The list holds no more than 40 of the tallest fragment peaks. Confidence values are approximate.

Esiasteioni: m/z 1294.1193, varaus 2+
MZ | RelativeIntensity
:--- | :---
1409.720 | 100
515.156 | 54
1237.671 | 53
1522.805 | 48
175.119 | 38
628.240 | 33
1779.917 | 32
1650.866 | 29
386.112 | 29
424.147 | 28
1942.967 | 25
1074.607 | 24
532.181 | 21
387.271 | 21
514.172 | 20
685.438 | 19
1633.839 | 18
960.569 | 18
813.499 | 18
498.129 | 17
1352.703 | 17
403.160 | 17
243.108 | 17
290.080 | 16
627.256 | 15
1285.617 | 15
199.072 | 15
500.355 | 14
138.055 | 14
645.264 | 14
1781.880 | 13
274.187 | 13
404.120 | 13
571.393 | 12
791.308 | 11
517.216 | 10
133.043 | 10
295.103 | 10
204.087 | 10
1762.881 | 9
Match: QNC[Carbamidomethyl]ELYEQLGDYNFQNALLVR
How sure: 0.99
Mods: carbamidomethylation on C3
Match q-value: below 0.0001
Protein match: Albumin (ALB, P49065)
Protein positions: 414-434
Observed mass: 2586.224 Da
Order not fixed by the main ion series: Q1-N2, C3-E4
Peaks accounted for: y1 175.119 | y2 274.187 | y3 387.271 | y4 500.355 | y5 571.393 | y6 685.438 | y7 813.499 | y8 960.569 | y9 1074.607 | y10 1237.671 | y11 1352.703 | y12 1409.720 | y13 1522.805 | y14 1650.866 | y15 1779.917 | y16 1942.967 | b2 243.108 | b4 532.181 | b5 645.264 | y14-NH3 1633.839 | y15-NH3 1762.881 | b3-NH3 386.112 | b4-H2O 514.172 | b4-NH3 515.156 | b5-H2O 627.256 | b5-NH3 628.240 | b6-NH3 791.308 | precursor-NH3 2+ 1285.617 | internal-C[Carbamidomethyl]E 290.080 | immonium C(cam) 133.043

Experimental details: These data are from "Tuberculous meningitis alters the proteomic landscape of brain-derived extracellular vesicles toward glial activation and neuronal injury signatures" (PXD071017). Species: Oryctolagus cuniculus. Experimental condition: material: brain-derived extracellular vesicles. Proteins were cut into peptides with trypsin. Run on Orbitrap Exploris 240.